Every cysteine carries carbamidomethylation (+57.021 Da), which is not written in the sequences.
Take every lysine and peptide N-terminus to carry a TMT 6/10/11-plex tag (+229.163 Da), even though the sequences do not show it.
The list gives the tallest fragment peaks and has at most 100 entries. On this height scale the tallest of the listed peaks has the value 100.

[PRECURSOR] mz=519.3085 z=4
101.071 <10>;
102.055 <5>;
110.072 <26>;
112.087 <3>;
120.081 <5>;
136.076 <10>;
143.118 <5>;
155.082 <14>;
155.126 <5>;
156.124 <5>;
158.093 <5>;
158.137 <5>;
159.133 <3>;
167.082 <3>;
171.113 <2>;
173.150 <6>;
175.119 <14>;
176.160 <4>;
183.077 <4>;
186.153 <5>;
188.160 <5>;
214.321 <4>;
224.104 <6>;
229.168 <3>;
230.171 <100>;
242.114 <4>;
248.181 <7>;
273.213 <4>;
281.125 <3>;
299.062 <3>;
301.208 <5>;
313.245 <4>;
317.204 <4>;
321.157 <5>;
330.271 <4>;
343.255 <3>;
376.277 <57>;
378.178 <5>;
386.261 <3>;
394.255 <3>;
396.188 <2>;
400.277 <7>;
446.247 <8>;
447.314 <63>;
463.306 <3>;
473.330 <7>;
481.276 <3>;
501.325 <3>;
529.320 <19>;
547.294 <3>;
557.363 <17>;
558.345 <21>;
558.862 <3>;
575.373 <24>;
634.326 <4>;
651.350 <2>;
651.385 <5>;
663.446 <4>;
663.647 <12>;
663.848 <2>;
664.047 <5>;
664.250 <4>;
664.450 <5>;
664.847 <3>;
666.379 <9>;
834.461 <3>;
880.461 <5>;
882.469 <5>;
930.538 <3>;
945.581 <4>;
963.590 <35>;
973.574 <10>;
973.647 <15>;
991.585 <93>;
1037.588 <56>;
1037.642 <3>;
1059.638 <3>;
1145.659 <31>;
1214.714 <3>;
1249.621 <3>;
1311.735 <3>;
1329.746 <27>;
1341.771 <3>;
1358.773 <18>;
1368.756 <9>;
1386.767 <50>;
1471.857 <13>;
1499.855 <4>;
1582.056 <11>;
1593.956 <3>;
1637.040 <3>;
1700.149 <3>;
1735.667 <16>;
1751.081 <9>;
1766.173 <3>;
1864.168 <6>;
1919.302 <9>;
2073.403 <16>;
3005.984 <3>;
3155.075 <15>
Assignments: 376.277 (y1) | 447.314 (y2) | 575.373 (y3) | 317.204 (b1) | 446.247 (b2) | 547.294 (b3) | 634.326 (b4) | 991.585 (b5) | 1145.659 (b7) | 1329.746 (b9) | 1386.767 (b10) | 1499.855 (b11) | 557.363 (y3-H2O) | 558.345 (y3-NH3) | 973.574 (b5-H2O) | 1311.735 (b9-H2O) | 1368.756 (b10-H2O) | 963.590 (a5) | 1358.773 (a10) | 1471.857 (a11) | 224.104 (internal GPS-H2O) | 242.114 (internal GPS) | 396.188 (internal PGPSG) | 101.071 (imm. Q) | 102.055 (imm. E) | 230.171 (cleaved tag)
Putative peptide: SETSKPGPSGLQAK
Match confidence: 99%
Mods: only the fixed ones
Formula: C82[13C]12H159N20[15N]3O28
Share of listed intensity explained: 56%
Source protein: E3 ubiquitin-protein ligase TRIP12 (TRIP12, Q14669)
Species: Homo sapiens
Stretches of unproven order: P6-G7, P8-S9

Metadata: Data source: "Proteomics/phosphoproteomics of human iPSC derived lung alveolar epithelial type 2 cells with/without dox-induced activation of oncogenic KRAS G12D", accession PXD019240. Taxonomy: Homo sapiens. Experimental condition: strain: iPSC line with NKX2-1 GFP and SFTPC tdTomato reporters; material: iPSC-derived alveolar epithelial type 2 cells; genotype: doxycycline-inducible KRAS G12D in AAVS1; extract: whole proteome; tmt mix: doxycycline vs vehicle. The protease here was trypsin. Spectra were acquired on Q Exactive HF-X. Where isotope peaks gave a fragment's charge, it was converted to its singly charged m/z.